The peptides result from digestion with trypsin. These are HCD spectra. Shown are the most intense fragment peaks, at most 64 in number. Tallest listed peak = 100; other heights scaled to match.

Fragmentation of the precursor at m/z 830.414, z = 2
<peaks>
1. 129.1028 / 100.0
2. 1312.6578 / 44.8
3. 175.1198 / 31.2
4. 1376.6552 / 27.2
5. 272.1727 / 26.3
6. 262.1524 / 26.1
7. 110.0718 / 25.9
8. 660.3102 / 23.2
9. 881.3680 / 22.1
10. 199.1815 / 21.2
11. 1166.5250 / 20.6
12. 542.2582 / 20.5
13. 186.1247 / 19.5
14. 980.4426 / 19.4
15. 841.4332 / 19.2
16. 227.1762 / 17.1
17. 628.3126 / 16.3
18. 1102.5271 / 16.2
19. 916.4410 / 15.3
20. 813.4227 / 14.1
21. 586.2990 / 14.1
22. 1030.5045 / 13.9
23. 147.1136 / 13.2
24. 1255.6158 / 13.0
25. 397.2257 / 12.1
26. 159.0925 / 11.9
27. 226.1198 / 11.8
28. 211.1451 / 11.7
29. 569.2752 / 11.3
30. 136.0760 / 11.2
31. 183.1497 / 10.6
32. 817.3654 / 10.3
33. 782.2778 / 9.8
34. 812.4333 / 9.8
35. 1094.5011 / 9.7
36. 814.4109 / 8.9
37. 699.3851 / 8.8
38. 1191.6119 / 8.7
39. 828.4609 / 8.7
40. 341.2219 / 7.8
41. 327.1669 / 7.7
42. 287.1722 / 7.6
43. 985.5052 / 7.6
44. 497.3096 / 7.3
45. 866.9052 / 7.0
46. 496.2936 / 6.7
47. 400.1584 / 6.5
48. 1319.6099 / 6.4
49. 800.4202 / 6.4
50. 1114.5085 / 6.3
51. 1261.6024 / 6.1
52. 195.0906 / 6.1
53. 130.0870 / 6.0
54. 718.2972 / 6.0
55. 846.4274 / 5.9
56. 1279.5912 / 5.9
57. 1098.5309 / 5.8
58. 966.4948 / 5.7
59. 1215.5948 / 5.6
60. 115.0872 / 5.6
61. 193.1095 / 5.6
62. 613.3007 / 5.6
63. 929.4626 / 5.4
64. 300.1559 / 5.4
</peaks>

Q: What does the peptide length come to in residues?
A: Peptide length = 14 residues.

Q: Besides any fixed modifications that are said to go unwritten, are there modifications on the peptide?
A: Yes. To be listed: oxidation on M7 and oxidation on M8.

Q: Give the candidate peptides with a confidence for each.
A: LINPQTM[Oxidation]M[Oxidation]LGQEPR
Confidence: 0.99

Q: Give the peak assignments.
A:
y1	175.12
y2	272.17
y5	586.30
y6	699.39
y7	846.43
y9	1094.50
y11	1319.61
y11++	660.31
b2	227.18
b3	341.22
b7	814.41
y5-NH3	569.28
y9-CH4SO	1030.50
y11-CH4SO	1255.62
y11-CH4SO++	628.31
a2	199.18
PQT internal	327.17

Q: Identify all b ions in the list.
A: b2, b3 and b7.

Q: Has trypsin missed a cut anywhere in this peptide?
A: No, none.

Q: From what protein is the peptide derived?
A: MPN domain-containing protein (LOC123142148, A0A3B5Y1D2), residues 164 to 177; the same sequence is also encoded elsewhere (other genes: 2).